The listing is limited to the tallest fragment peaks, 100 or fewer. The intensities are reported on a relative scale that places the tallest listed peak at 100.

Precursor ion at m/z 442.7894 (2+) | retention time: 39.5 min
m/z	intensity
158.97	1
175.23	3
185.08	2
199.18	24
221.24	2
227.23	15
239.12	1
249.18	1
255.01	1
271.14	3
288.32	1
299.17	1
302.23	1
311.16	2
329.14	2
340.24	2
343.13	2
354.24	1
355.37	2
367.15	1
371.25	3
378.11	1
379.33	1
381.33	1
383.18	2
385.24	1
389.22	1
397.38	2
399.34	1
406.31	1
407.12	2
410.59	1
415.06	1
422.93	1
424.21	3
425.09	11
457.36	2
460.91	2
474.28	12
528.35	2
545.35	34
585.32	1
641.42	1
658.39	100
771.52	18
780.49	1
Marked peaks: {"175.23": "y1 +R", "474.28": "y3 +WL", "545.35": "y4 +A", "658.39": "y5 +L", "771.52": "y6 +L", "227.23": "b2 +LL", "340.24": "b3 +L", "271.14": "y2-NH3", "199.18": "a2"}
Ranked matches:
* LLLAWLR (firm, 99%)
Modified residues: none; Chemical formula: C44H73N11O8; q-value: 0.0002

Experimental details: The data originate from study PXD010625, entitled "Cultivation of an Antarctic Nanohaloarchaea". Conditions of this sample: run type: fraction series; organism: Candidatus Nanohaloarchaeum antarcticus with Halorubrum lacusprofundi (enrichment co-culture); material: cells (whole cell protein extract); extract: SDS-PAGE gel slice, in-gel trypsin digest; fraction: gel slice 95-175 kDa. Peptides were produced with trypsin as the protease. Instrument used: Orbitrap Fusion Lumos. Fragment masses are of low resolution, good to about 0.5 m/z.